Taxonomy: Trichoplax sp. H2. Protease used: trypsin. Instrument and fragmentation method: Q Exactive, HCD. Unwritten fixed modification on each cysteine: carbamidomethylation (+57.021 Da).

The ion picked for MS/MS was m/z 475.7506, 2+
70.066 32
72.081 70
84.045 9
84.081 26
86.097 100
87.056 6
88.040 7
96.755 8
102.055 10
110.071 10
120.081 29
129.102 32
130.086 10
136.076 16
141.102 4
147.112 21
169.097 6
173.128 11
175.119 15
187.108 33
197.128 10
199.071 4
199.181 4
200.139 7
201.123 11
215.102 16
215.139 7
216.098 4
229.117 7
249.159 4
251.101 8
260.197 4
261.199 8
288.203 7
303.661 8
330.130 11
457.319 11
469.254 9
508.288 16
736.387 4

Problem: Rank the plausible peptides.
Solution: VDDIGYIR
How sure: secure
Runners-up: nothing close

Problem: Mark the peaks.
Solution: 86.097 immonium L/I | 72.081 immonium V | 187.108 a2 | 508.288 y4 | 136.076 immonium Y | 215.102 b2 | 175.119 y1 | 201.123 internal DI-CO | 330.130 b3 | 288.203 y2 | 229.117 internal DI | 88.040 immonium D

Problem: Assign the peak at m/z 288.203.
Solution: The identity of the m/z 288.203 peak is y2: the last 2 residues (IR), charge 1+.

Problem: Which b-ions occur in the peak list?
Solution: b2 and b3.

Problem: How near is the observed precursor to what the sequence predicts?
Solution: Taking 475.7507 as the calculated m/z, the error equals -0.3 ppm.